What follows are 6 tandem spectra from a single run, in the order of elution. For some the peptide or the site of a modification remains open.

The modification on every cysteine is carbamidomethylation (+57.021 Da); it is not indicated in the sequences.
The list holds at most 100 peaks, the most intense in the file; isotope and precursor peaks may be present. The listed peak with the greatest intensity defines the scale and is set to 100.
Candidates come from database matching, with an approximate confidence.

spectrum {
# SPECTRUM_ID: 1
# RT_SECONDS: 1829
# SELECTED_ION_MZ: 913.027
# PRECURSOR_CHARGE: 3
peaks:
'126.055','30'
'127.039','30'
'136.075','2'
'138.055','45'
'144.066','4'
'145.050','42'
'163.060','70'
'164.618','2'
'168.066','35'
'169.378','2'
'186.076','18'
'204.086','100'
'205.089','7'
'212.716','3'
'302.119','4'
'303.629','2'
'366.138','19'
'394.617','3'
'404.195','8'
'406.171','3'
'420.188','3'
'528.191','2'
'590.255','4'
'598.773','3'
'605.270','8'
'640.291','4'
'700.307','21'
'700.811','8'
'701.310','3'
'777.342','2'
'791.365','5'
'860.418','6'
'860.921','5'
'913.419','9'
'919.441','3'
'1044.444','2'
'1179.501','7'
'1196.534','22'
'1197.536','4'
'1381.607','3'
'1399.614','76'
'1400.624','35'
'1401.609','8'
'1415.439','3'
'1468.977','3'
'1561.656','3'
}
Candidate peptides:
1. YN(HexNAc2Hex7)QSVSNPCK | 0.90
Cleavages seen: 3 of 9
Marked peaks: 204.086 HexNAc oxonium, 1399.614 Y1, 138.055 HexNAc fragment oxonium, 168.066 HexNAc-2H2O oxonium, 1400.624 Y1 M+1, 1196.534 Y0, 700.307 Y1++, 366.138 HexHexNAc oxonium, 186.076 HexNAc-H2O oxonium, 605.270 y5, 404.195 y3, 700.811 Y1++ M+1, 205.089 HexNAc oxonium M+1, 791.365 y7, 1197.536 Y0 M+1, 144.066 HexNAc fragment oxonium, 598.773 Y0++, 406.171 b3, 701.310 Y1++ M+2, 528.191 Hex2HexNAc oxonium, 136.075 imm Y

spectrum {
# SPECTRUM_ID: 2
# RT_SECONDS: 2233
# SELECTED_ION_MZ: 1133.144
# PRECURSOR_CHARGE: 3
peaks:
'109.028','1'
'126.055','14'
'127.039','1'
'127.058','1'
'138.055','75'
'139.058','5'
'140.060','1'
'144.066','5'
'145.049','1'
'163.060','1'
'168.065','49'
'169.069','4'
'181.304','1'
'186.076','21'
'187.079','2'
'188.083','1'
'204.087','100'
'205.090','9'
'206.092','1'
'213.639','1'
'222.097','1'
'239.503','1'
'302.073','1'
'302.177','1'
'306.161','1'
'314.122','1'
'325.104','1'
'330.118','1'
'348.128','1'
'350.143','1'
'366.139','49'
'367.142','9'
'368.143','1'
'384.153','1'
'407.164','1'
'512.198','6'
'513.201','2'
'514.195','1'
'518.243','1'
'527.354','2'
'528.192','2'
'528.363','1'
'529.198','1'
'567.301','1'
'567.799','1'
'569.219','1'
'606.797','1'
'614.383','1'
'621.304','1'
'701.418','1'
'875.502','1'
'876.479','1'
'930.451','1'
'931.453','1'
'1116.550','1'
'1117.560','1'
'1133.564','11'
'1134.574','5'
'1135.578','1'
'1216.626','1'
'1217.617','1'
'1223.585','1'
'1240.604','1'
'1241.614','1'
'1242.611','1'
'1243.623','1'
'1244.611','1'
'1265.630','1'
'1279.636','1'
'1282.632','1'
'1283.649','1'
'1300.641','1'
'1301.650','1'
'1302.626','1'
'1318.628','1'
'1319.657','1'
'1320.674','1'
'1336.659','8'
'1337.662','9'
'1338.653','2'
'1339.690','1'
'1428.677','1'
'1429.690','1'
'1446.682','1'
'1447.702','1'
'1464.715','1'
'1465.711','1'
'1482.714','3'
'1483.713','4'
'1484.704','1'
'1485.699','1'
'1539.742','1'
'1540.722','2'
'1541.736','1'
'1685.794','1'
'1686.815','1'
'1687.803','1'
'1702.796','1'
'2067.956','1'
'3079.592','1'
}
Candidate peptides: no reliable match

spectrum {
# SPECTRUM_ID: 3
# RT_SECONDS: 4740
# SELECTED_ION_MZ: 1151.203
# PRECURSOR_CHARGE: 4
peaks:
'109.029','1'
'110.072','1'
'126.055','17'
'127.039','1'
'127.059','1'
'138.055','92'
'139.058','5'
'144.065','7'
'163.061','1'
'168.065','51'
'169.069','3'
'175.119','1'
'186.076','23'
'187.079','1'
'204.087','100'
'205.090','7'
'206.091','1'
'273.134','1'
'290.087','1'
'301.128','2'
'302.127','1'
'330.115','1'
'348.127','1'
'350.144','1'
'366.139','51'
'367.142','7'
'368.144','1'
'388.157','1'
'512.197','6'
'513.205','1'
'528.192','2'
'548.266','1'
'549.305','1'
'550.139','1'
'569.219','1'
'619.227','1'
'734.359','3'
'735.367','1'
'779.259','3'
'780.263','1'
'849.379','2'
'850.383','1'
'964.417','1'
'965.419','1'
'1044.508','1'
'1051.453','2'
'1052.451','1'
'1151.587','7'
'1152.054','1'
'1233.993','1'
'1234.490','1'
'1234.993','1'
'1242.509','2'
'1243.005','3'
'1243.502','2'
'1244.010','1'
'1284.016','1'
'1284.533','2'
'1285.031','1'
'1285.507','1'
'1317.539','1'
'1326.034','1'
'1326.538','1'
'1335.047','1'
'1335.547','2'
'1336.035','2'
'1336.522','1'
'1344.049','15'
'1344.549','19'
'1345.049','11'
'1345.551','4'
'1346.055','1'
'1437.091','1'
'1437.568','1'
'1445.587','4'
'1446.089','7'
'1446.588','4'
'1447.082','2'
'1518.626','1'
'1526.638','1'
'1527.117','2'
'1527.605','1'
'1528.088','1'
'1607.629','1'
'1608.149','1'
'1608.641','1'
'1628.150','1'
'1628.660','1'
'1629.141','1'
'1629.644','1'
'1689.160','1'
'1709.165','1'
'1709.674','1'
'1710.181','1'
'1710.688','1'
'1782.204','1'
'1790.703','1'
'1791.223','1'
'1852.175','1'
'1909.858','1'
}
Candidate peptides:
1. HYSCACPSGWNLSDDSVNCVR plus an N-glycan near 2118 Da; its composition is open | 0.90
Marked peaks: 204.087 HexNAc oxonium, 138.055 HexNAc fragment oxonium, 366.139 HexHexNAc oxonium, 168.065 HexNAc-2H2O oxonium, 186.076 HexNAc-H2O oxonium, 1344.549 Y1++ M+1, 1344.049 Y1++, 1345.049 Y1++ M+2, 367.142 HexHexNAc oxonium M+1, 144.065 HexNAc fragment oxonium, 1446.089 Y2++ M+1, 205.090 HexNAc oxonium M+1, 512.197 HexHexNAcFuc oxonium, 139.058 HexNAc fragment oxonium M+1, 1345.551 Y1++ M+3, 1446.588 Y2++ M+2, 1445.587 Y2++, 734.359 y6, 169.069 HexNAc-2H2O oxonium M+1, 779.259 b6, 1243.005 Y0++ M+1, 1243.502 Y0++ M+2, 849.379 y7, 1242.509 Y0++, 528.192 Hex2HexNAc oxonium, 1447.082 Y2++ M+3, 301.128 b2, 1051.453 y9, 187.079 HexNAc-H2O oxonium M+1, 175.119 y1, 513.205 HexHexNAcFuc oxonium M+1, 206.091 HexNAc oxonium M+2, 735.367 y6 M+1, 1052.451 y9 M+1, 780.263 b6 M+1, 850.383 y7 M+1, 1244.010 Y0++ M+3, 368.144 HexHexNAc oxonium M+2

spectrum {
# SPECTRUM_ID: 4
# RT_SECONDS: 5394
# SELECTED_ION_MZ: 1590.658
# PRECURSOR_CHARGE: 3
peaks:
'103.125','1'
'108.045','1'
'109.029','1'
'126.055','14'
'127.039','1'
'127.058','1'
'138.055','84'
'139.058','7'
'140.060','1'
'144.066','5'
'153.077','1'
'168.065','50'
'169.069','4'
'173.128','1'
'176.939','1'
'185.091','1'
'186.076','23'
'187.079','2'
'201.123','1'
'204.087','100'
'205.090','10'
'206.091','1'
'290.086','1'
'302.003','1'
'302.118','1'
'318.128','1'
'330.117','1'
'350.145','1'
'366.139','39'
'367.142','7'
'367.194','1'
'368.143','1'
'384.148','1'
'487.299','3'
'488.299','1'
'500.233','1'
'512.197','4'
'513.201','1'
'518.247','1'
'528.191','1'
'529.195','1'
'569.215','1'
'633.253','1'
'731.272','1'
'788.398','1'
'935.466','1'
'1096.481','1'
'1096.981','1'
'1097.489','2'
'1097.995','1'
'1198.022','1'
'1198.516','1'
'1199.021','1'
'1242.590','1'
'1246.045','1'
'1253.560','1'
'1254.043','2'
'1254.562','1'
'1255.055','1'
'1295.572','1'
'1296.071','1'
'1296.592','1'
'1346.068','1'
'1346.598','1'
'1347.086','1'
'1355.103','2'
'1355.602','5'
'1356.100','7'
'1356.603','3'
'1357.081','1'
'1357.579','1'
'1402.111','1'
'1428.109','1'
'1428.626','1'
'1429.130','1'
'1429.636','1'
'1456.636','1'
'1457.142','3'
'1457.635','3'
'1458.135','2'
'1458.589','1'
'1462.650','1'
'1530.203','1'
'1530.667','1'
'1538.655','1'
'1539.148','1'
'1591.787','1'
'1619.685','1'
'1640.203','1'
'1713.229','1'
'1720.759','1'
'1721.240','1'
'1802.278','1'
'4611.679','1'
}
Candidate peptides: no peptide assigned

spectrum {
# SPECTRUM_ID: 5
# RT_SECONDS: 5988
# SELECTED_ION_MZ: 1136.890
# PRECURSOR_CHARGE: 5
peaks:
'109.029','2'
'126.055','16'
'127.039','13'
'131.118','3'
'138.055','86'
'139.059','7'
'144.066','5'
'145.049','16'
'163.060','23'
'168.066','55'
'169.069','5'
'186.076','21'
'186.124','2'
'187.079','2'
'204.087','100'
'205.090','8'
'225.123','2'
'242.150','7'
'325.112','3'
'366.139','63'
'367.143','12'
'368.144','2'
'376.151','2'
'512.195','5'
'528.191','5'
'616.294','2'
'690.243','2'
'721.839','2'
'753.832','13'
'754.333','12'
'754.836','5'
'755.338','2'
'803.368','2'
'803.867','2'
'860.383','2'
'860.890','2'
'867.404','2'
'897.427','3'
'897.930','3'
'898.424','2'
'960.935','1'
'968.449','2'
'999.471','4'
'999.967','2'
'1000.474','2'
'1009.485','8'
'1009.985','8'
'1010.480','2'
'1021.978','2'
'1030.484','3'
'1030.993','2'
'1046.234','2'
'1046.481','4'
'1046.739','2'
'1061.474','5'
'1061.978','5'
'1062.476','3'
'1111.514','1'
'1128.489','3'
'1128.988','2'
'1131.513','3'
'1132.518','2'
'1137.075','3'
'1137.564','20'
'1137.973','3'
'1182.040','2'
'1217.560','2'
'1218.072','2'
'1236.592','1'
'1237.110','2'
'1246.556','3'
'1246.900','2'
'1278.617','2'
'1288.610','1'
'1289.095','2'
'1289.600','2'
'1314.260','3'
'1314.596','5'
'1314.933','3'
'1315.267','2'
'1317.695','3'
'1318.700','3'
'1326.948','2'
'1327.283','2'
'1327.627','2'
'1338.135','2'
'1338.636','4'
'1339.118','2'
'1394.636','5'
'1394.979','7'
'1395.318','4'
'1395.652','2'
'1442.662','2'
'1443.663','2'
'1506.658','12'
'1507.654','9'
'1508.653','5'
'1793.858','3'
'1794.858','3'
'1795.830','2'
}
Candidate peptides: no reliable match

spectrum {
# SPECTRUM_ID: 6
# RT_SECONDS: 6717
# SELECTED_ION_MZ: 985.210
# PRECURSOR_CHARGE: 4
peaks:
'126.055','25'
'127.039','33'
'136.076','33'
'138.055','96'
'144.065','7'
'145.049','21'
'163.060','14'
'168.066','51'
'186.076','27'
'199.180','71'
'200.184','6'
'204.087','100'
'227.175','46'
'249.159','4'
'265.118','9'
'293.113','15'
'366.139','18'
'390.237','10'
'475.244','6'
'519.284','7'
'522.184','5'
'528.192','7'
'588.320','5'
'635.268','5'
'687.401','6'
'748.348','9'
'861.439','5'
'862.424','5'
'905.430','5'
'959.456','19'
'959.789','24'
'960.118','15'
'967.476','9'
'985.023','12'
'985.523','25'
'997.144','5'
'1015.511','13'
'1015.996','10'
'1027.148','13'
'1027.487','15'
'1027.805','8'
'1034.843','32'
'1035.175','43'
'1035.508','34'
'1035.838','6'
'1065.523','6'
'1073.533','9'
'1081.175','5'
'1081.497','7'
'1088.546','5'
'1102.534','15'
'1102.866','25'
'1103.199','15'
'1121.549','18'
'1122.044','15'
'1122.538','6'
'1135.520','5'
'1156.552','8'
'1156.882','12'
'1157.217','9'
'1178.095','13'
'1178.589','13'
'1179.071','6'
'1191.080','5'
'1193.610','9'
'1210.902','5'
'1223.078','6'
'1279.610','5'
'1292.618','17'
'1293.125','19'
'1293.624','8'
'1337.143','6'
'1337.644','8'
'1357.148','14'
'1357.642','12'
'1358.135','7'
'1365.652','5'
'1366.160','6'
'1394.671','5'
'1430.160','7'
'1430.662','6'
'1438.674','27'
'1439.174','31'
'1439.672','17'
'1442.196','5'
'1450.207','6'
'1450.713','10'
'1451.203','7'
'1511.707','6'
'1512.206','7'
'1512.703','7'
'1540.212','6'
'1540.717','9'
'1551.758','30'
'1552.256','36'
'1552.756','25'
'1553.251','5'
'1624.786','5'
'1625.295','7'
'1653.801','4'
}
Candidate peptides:
1. LLYEGGDIPDFRKEN(HexNAc2Hex3Fuc1)SSYQVINWR | 0.90
Cleavages seen: 9 of 23
Marked peaks: 204.087 HexNAc oxonium, 138.055 HexNAc fragment oxonium, 199.180 a2, 168.066 HexNAc-2H2O oxonium, 227.175 b2, 1035.175 Y1+++ M+1, 1552.256 Y1++ M+1, 1035.508 Y1+++ M+2, 136.076 imm Y, 1034.843 Y1+++, 1551.758 Y1++, 186.076 HexNAc-H2O oxonium, 1102.866 Y2+++ M+1, 1552.756 Y1++ M+2, 366.139 HexHexNAc oxonium, 1103.199 Y2+++ M+2, 293.113 YE internal, 1102.534 Y2+++, 390.237 b3, 1450.713 Y0++ M+1, 748.348 b7, 265.118 YE-CO internal, 1073.533 b10, 1337.644 y22++ M+1, 1156.552 b20++, 1451.203 Y0++ M+2, 519.284 b4, 144.065 HexNAc fragment oxonium, 528.192 Hex2HexNAc oxonium, 1625.295 Y1+Fuc++ M+1, 1337.143 y22++, 1035.838 Y1+++ M+3, 200.184 a2 M+1, 1450.207 Y0++, 475.244 y3, 687.401 y5, 588.320 y4, 1624.786 Y1+Fuc++, 861.439 b8, 1191.080 y20++, 1553.251 Y1++ M+3

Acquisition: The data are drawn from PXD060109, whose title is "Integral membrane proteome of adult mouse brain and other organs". Taxonomy: Mus musculus. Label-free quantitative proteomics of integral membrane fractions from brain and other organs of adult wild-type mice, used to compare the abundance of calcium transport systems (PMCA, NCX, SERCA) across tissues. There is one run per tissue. Conditions of this sample: genotype: wild type; material: kidney; extract: integral membrane fraction (carbonate-extracted); time: adult. The enzyme used for digestion was trypsin.